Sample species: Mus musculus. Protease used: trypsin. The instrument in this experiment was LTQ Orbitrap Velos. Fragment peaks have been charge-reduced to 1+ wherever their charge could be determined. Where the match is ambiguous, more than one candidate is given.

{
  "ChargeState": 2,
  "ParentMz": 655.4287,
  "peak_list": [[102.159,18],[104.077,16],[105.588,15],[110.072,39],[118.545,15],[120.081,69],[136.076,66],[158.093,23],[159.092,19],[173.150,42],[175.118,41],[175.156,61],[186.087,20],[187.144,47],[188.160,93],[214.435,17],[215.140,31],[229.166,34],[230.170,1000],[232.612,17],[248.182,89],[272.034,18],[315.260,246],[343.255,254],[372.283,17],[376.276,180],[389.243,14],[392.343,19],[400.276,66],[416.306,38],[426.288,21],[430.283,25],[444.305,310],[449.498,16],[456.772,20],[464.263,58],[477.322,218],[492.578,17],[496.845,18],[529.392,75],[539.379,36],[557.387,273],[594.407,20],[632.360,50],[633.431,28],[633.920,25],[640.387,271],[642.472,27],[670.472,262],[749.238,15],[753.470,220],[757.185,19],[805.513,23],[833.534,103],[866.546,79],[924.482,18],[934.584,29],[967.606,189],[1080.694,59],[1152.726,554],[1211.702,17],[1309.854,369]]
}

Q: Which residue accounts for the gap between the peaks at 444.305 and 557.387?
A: Observed difference: 113.082. Matching residue: leucine or isoleucine (L/I). Residue mass: 113.084.

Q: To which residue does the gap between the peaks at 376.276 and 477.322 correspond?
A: For a gap of 101.046, the match is threonine (T), with residue mass 101.048.

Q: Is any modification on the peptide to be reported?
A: Yes, report a TMT 6/10/11-plex tag on the N-terminus and a TMT 6/10/11-plex tag on K7.

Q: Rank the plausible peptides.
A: [TMT6plex]-LTILYTK[TMT6plex] - 99%

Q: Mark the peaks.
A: 136.076 is imm Y, 187.144 is internal-TI-CO, 215.140 is internal-TI, 230.170 is cleaved tag, 315.260 is a1+, 343.255 is b1+, 376.276 is y1+, 416.306 is a2+, 426.288 is b2-H2O+, 444.305 is b2+, 477.322 is y2+, 529.392 is a3+, 539.379 is b3-H2O+, 557.387 is b3+, 640.387 is y3+, 642.472 is a4+, 670.472 is b4+, 753.470 is y4+, 833.534 is b5+, 934.584 is b6+, 967.606 is y6+, 1309.854 is parent+